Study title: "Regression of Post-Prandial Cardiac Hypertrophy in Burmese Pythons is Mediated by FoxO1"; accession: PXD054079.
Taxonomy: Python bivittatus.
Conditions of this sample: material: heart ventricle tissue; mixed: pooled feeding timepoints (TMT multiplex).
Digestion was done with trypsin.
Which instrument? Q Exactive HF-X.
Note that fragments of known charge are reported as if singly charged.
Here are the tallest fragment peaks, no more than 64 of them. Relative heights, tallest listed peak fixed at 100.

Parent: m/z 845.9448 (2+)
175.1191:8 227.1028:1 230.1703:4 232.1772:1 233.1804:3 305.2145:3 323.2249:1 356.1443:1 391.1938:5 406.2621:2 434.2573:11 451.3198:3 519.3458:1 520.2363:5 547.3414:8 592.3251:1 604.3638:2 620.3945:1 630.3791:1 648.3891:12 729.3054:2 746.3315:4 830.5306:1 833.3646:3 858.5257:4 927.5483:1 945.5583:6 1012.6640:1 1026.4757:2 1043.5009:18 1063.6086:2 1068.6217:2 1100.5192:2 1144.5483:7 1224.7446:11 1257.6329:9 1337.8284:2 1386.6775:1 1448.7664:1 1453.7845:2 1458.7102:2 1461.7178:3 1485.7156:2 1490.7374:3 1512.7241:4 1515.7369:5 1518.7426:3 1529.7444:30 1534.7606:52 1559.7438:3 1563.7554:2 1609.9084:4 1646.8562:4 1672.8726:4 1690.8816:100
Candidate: [TMTpro]-ELTPLSPEESER
Confidence in the match: 99%
Mods: a TMTpro tag on the N-terminus | Theoretical neutral mass: 1689.8746 Da | Matched intensity: 57% | Neutral mass: 1689.875 Da | Order not shown by the fragments: P4-L5, P7-E8, S10-E11
Explained peaks:
175.1191 → y1+
305.2145 → whole tag
356.1443 → int PEE
391.1938 → y3+
406.2621 → a1+
434.2573 → b1+
519.3458 → a2+
520.2363 → y4+
547.3414 → b2+
620.3945 → a3+
630.3791 → b3-H2O+
648.3891 → b3+
729.3054 → y6-NH3+
746.3315 → y6+
830.5306 → a5+
833.3646 → y7+
858.5257 → b5+
927.5483 → b6-H2O+
945.5583 → b6+
1026.4757 → y9-NH3+
1043.5009 → y9+
1144.5483 → y10+
1257.6329 → y11+
1690.8816 → p+